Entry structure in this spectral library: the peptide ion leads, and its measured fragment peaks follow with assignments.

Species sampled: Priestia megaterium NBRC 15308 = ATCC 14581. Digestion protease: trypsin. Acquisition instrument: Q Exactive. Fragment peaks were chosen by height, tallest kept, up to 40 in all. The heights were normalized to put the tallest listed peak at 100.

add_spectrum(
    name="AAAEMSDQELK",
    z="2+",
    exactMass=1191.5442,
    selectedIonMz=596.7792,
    peakList=[(84.045,14,"imm E-H2O"),(84.081,28,"imm K-NH3"),(86.097,12,"imm L/I"),(87.056,6),(88.040,13,"imm D"),(101.071,9,"imm Q"),(102.055,11,"imm E"),(104.053,8,"imm M"),(113.071,5),(115.087,72,"a2"),(129.102,24,"y1-H2O"),(130.086,16,"y1-NH3"),(141.066,12),(141.102,5),(143.081,100,"b2"),(147.113,21,"y1"),(155.081,15),(158.092,17),(167.081,4),(169.097,28),(173.092,18,"internal AE-CO"),(181.097,6),(183.076,3,"internal AE-H2O"),(184.060,4),(186.087,6),(201.087,33,"internal AE"),(214.118,23,"b3"),(244.093,4,"internal DQ"),(260.197,10,"y2"),(272.124,5,"internal AAE"),(280.126,4),(287.007,6),(357.067,6),(371.229,4,"y3-H2O"),(460.165,3,"internal SDQE"),(500.273,5,"y4-NH3"),(517.296,5,"y4"),(632.322,5,"y5"),(719.356,18,"y6"),(850.390,12,"y7")]
)
ID confidence: 99%

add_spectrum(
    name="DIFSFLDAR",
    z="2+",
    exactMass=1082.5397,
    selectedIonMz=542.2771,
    peakList=[(86.097,22,"imm L/I"),(88.040,2,"a1"),(103.054,2),(120.081,49,"imm F"),(133.061,2),(141.102,8),(156.102,8),(158.093,2,"y1-NH3"),(162.091,4),(175.119,5,"y1"),(183.113,6),(184.097,1),(201.123,100,"a2"),(207.113,8,"internal FS-CO"),(217.097,2,"internal FS-H2O"),(229.117,13,"b2"),(233.165,1),(235.108,4,"internal FS"),(246.156,31,"y2"),(303.170,2),(331.164,1),(361.182,3,"y3"),(376.186,1,"b3"),(474.266,3,"y4"),(621.334,6,"y5"),(708.367,5,"y6"),(855.436,2,"y7")]
)
ID confidence: 99%